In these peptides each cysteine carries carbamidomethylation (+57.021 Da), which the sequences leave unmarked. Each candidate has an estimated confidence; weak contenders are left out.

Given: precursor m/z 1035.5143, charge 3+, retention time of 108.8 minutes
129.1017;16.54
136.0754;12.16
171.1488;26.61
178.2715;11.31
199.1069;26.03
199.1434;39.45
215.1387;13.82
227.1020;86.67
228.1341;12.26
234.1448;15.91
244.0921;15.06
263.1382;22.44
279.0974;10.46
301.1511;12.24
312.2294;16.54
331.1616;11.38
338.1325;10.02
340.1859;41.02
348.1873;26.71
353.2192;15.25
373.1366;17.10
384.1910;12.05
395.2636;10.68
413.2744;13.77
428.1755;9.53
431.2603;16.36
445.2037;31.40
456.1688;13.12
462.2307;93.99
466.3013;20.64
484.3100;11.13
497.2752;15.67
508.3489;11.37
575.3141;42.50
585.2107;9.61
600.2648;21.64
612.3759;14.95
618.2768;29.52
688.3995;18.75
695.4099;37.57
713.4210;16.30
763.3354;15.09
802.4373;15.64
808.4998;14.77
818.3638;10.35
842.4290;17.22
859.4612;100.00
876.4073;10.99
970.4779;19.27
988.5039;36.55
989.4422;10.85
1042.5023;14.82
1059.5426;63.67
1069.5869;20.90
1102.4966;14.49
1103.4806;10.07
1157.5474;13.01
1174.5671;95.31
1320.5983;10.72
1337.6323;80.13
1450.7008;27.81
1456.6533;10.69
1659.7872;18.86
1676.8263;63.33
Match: VVITAQTINEETEPELYDAEGNLINNSK
Conf.: 99%
Other candidates: n/a
Elemental formula: C133H214N34O51
Calculated monoisotopic mass: 3103.5197 Da
Protein match: ATP-dependent Clp protease ATP-binding subunit ClpX (clpX, P63789)
Protein positions: 390-417
Precursor neutral mass: 3103.521 Da
Residues whose order the peaks leave open: I8-E10, E11-E13, P14-E15, S27-K28
Ions assigned: y_2 = 234.1448 | y_3 = 348.1873 | y_4 = 462.2307 | y_5 = 575.3141 | y_6 = 688.3995 | y_7 = 802.4373 | y_8 = 859.4612 | y_9 = 988.5039 | y_10 = 1059.5426 | y_11 = 1174.5671 | y_12 = 1337.6323 | y_13 = 1450.7008 | y_15 = 1676.8263 | b_2 = 199.1434 | b_3 = 312.2294 | b_4 = 413.2744 | b_5 = 484.3100 | b_6 = 612.3759 | b_7 = 713.4210 | b_10 = 1069.5869 | y_1-18 = 129.1017 | y_3-17 = 331.1616 | y_4-17 = 445.2037 | y_8-17 = 842.4290 | y_11-17 = 1157.5474 | y_12-17 = 1320.5983 | y_15-17 = 1659.7872 | b_4-18 = 395.2636 | b_5-18 = 466.3013 | b_7-18 = 695.4099 | b_8-18 = 808.4998 | a_2 = 171.1488 | internal EP-28 = 199.1069 | internal IT = 215.1387 | internal EP = 227.1020 | internal IN = 228.1341 | internal NE = 244.0921 | internal YD = 279.0974 | internal TAQ = 301.1511 | internal PEL = 340.1859 | internal NEE = 373.1366 | internal PELYD = 618.2768 | immonium Y = 136.0754

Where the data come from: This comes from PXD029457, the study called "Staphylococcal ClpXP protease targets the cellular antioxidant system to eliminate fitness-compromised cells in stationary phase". Sampled organism(s): Staphylococcus aureus. The enzyme used for digestion was trypsin. Instrument | Orbitrap Fusion Lumos.